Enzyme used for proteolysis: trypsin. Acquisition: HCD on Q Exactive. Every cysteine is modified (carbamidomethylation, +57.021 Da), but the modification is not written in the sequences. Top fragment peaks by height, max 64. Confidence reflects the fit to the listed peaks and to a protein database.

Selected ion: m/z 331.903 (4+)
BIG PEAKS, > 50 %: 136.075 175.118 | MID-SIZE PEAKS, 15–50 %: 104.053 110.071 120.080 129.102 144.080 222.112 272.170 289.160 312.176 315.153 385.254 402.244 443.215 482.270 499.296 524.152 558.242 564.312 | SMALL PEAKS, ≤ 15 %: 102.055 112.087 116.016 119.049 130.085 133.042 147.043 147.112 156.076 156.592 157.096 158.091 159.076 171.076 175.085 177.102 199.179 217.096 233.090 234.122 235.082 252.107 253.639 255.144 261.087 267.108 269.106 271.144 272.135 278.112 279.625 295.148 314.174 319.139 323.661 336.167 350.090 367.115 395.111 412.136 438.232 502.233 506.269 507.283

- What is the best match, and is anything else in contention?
  CNHELIDMHR
How sure: high
Competing matches: none found

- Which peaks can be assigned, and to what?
    175.118 y(1)
  312.176 y(2)
  156.592 y(2)²⁺
  443.215 y(3)
  222.112 y(3)²⁺
  558.242 y(4)
  279.625 y(4)²⁺
  336.167 y(5)²⁺
  412.136 b(3)
  158.091 y(1)-NH3
  295.148 y(2)-NH3
  395.111 b(3)-NH3
  524.152 b(4)-NH3
  133.042 a(1)
  102.055 Imm-E
  104.053 Imm-M
  110.071 Imm-H
  112.087 Imm-R-NH3
  157.096 y(2)²⁺ iso1